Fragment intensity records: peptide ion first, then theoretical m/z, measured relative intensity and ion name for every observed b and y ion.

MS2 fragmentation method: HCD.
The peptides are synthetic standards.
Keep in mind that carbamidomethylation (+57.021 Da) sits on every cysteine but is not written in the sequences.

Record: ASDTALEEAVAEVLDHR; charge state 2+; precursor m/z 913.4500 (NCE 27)
1451.75 : 7 <y13>; 1380.71 : 32 <y12>; 1286.61 : 9 <b13>
1267.63 : 61 <y11>; 1187.54 : 11 <b12>; 1138.59 : 63 <y10>
1058.50 : 11 <b11>; 1009.54 : 60 <y9>; 987.46 : 32 <b10>
938.51 : 72 <y8>; 888.39 : 41 <b9>; 877.93 : 5 <y16++>
839.44 : 100 <y7>; 834.42 : 11 <y15++>; 817.36 : 26 <b8>
776.90 : 31 <y14++>; 768.40 : 46 <y6>; 726.38 : 11 <y13++>
690.86 : 26 <y12++>; 688.31 : 23 <b7>; 639.36 : 29 <y5>
634.32 : 7 <y11++>; 559.27 : 29 <b6>; 540.29 : 24 <y4>
446.19 : 36 <b5>; 427.20 : 25 <y3>; 375.15 : 13 <b4>
312.18 : 64 <y2>; 274.10 : 3 <b3>; 175.12 : 16 <y1>

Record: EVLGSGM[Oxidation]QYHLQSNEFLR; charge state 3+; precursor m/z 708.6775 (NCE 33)
1434.71 : 4 <y11>; 1306.65 : 17 <y10>; 1143.59 : 44 <y9>
1006.53 : 49 <y8>; 948.46 : 52 <y16++>; 893.45 : 64 <y7>
891.92 : 100 <y15++>; 863.40 : 34 <y14++>; 819.89 : 25 <y13++>
791.38 : 10 <y12++>; 765.39 : 35 <y6>; 717.86 : 14 <y11++>
678.36 : 10 <y5>; 653.83 : 9 <y10++>; 572.30 : 18 <y9++>
564.31 : 5 <y4>; 435.27 : 13 <y3>; 342.20 : 5 <b3>
288.20 : 6 <y2>; 229.12 : 74 <b2>; 175.12 : 26 <y1>

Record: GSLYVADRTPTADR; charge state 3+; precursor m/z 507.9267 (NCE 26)
963.49 : 1 <b9>; 862.44 : 1 <b8>; 706.34 : 1 <b7>
689.36 : 18 <y12++>; 660.33 : 1 <y6>; 632.82 : 100 <y11++>
591.31 : 1 <b6>; 559.28 : 6 <y5>; 551.29 : 90 <y10++>
520.28 : 1 <b5>; 501.75 : 56 <y9++>; 482.25 : 1 <b9++>
466.23 : 8 <y8++>; 462.23 : 1 <y4>; 431.72 : 1 <b8++>
421.21 : 4 <b4>; 408.72 : 6 <y7++>; 361.18 : 1 <y3>
290.15 : 1 <y2>; 280.15 : 3 <y5++>; 258.14 : 6 <b3>
175.12 : 5 <y1>; 145.06 : 2 <b2>

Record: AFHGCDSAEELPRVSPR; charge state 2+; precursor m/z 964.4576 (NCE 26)
1240.66 : 99 <y11>; 1217.49 : 28 <b11>; 1104.41 : 36 <b10>
975.36 : 26 <b9>; 953.55 : 26 <y8>; 855.40 : 56 <y15++>
846.32 : 10 <b8>; 824.51 : 41 <y7>; 786.88 : 12 <y14++>
711.43 : 21 <y6>; 688.25 : 100 <b6>; 620.84 : 60 <y11++>
573.22 : 11 <b5>; 458.27 : 13 <y4>; 413.19 : 10 <b4>
359.20 : 14 <y3>; 356.17 : 21 <b3>; 272.17 : 16 <y2>
175.12 : 14 <y1>

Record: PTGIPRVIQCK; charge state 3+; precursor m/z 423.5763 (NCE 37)
1070.61 : 6 <y9>; 1013.59 : 2 <y8>; 900.51 : 100 <y7>
803.46 : 3 <y6>; 721.44 : 2 <b7>; 647.35 : 8 <y5>
586.33 : 20 <y10++>; 548.29 : 6 <y4>; 535.81 : 17 <y9++>
450.76 : 40 <y7++>; 435.20 : 8 <y3>; 417.76 : 2 <b8++>
402.23 : 2 <y6++>; 369.21 : 2 <b4>; 311.69 : 2 <b6++>
307.14 : 67 <y2>; 256.13 : 9 <b3>; 199.11 : 16 <b2>
147.11 : 46 <y1>

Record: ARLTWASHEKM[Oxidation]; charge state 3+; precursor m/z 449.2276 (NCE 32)
1052.53 : 4 <b9>; 923.48 : 7 <b8>; 904.40 : 3 <y7>
786.43 : 44 <b7>; 718.32 : 23 <y6>; 699.39 : 47 <b6>
647.28 : 47 <y5>; 628.36 : 77 <b5>; 590.81 : 21 <b10++>
560.25 : 37 <y4>; 559.77 : 2 <y9++>; 526.77 : 23 <b9++>
503.23 : 2 <y8++>; 462.25 : 18 <b8++>; 452.70 : 3 <y7++>
442.28 : 100 <b4>; 423.19 : 29 <y3>; 393.72 : 3 <b7++>
359.66 : 9 <y6++>; 350.20 : 4 <b6++>; 341.23 : 11 <b3>
324.14 : 27 <y5++>; 314.68 : 13 <b5++>; 294.15 : 29 <y2>
280.63 : 35 <y4++>; 228.15 : 14 <b2>; 221.64 : 2 <b4++>
166.05 : 32 <y1>

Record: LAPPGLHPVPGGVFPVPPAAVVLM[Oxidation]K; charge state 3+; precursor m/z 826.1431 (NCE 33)
1535.87 : 5 <b16>; 1339.75 : 15 <b14>; 1284.74 : 1 <y12>
1192.68 : 14 <b13>; 1146.65 : 1 <y23++>; 1137.67 : 14 <y11>
1093.62 : 3 <b12>; 1040.62 : 3 <y10>; 979.57 : 1 <b10>
941.55 : 51 <y9>; 882.52 : 7 <b9>; 844.50 : 11 <y8>
797.95 : 1 <y16++>; 783.45 : 1 <b8>; 747.44 : 3 <y7>
718.91 : 3 <b15++>; 686.40 : 7 <b7>; 676.41 : 4 <y6>
670.38 : 5 <b14++>; 642.87 : 2 <y12++>; 605.37 : 2 <y5>
596.85 : 2 <b13++>; 569.34 : 1 <y11++>; 549.34 : 1 <b6>
547.31 : 1 <b12++>; 520.81 : 1 <y10++>; 506.30 : 5 <y4>
471.28 : 100 <y9++>; 436.26 : 9 <b5>; 422.75 : 12 <y8++>
407.23 : 4 <y3>; 294.15 : 3 <y2>; 282.18 : 2 <b3>
185.13 : 5 <b2>; 147.11 : 3 <y1>

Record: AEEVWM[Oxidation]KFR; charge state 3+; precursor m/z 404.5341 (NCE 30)
882.47 : 17 <y6>; 783.40 : 95 <y5>; 597.32 : 88 <y4>
570.78 : 18 <y8++>; 506.26 : 30 <y7++>; 450.28 : 93 <y3>
441.74 : 58 <y6++>; 392.20 : 100 <y5++>; 330.13 : 8 <b3>
322.19 : 64 <y2>; 299.16 : 15 <y4++>; 201.09 : 89 <b2>
175.12 : 44 <y1>

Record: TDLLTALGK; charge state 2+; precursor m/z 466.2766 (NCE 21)
830.50 : 18 <y8>; 715.47 : 100 <y7>; 602.39 : 80 <y6>
489.30 : 64 <y5>; 443.25 : 10 <b4>; 388.26 : 20 <y4>
358.24 : 12 <y7++>; 330.17 : 40 <b3>; 217.08 : 82 <b2>
204.13 : 10 <y2>; 147.11 : 11 <y1>

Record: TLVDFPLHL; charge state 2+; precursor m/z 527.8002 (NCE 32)
840.46 : 91 <y7>; 741.39 : 52 <y6>; 626.37 : 64 <y5>
479.30 : 71 <y4>; 269.16 : 87 <y2>; 215.14 : 100 <b2>
132.10 : 47 <y1>

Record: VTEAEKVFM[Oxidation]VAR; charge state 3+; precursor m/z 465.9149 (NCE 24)
1066.57 : 1 <y9>; 866.49 : 1 <y7>; 738.40 : 9 <y6>
658.34 : 1 <b6>; 648.83 : 88 <y11++>; 639.33 : 11 <y5>
598.31 : 100 <y10++>; 533.79 : 36 <y9++>; 498.27 : 7 <y8++>
492.26 : 1 <y4>; 433.75 : 6 <y7++>; 345.22 : 1 <y3>
246.16 : 1 <y2>; 201.12 : 25 <b2>; 175.12 : 1 <y1>

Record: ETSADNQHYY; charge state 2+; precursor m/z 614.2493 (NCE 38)
910.37 : 20 <y7>; 839.33 : 41 <y6>; 724.30 : 19 <y5>
482.20 : 100 <y3>; 345.14 : 45 <y2>; 231.10 : 60 <b2>
182.08 : 81 <y1>

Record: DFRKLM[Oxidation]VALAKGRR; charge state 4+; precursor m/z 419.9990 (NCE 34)
660.38 : 4 <b5>; 587.37 : 3 <y5>; 581.33 : 6 <b10++>
547.30 : 16 <b4>; 521.32 : 5 <y13+++>; 509.30 : 10 <y9++>
489.27 : 2 <b8++>; 472.30 : 7 <y12+++>; 435.79 : 59 <y8++>
419.20 : 5 <b3>; 388.24 : 9 <y3>; 386.25 : 100 <y7++>
350.73 : 37 <y6++>; 330.70 : 8 <b5++>; 294.19 : 15 <y5++>
263.10 : 2 <b2>; 258.67 : 6 <y4++>; 194.62 : 2 <y3++>
175.12 : 75 <y1>; 130.09 : 2 <y3+++>

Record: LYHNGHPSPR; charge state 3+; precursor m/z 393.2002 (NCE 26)
764.38 : 22 <y7>; 722.34 : 6 <b6>; 650.34 : 17 <y6>
593.32 : 5 <y5>; 585.28 : 2 <b5>; 532.75 : 41 <y9++>
528.26 : 1 <b4>; 456.26 : 75 <y4>; 453.71 : 1 <b8++>
451.22 : 100 <y8++>; 414.21 : 5 <b3>; 382.69 : 19 <y7++>
361.67 : 12 <b6++>; 359.20 : 13 <y3>; 325.67 : 2 <y6++>
297.16 : 3 <y5++>; 277.15 : 5 <b2>; 272.17 : 12 <y2>
228.63 : 54 <y4++>; 175.12 : 3 <y1>